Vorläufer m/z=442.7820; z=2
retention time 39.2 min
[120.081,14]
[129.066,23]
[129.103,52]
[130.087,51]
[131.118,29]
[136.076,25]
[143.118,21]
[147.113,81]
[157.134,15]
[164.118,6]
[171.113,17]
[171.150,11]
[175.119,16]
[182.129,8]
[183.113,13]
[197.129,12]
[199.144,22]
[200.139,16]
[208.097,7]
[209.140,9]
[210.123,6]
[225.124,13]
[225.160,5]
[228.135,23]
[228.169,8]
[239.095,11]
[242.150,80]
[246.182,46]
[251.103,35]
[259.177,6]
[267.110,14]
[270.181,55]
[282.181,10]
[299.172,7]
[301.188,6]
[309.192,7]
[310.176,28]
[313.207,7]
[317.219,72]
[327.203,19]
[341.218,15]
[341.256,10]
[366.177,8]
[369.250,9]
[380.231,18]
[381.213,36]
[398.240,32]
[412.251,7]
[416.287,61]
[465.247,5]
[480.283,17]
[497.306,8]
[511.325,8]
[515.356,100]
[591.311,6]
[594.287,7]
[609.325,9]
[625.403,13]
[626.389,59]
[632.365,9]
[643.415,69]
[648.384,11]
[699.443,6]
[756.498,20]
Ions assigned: 147.113 y1 +K; 246.182 y2 +V; 317.219 y3 +A; 416.287 y4 +V; 515.356 y5 +V; 643.415 y6 +Q; 756.498 y7 +L; 129.066 b2 +GA; 242.150 b3 +L; 129.103 y1-H2O; 130.087 y1-NH3; 228.169 y2-H2O; 626.389 y6-NH3; 143.118 int. VA-CO; 171.113 int. VA; 171.150 int. VV-CO; 199.144 int. VV; 200.139 int. QV-CO; 228.135 int. QV; 270.181 int. VVA; 327.203 int. QVV; 341.218 int. LQV; 369.250 int. VVAV; 398.240 int. QVVA
Likeliest peptide: GALQVVAVK
Match probability: 0.99
Mods: none
Calculated monoisotopic mass: 883.5491 Da
Precursor error: +0.4 ppm
Intensity explained: 66%
Bonds covered: 7 of 8
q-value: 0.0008
Observed mass: 883.549 Da

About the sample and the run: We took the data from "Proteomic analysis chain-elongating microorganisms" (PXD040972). Conditions of this sample: organism: Clostridium kluyveri-dominated enrichment culture; material: cell pellet; medium: mineral medium. Peptides were generated by digestion with trypsin. MS instrument: Q Exactive | fragmentation: HCD.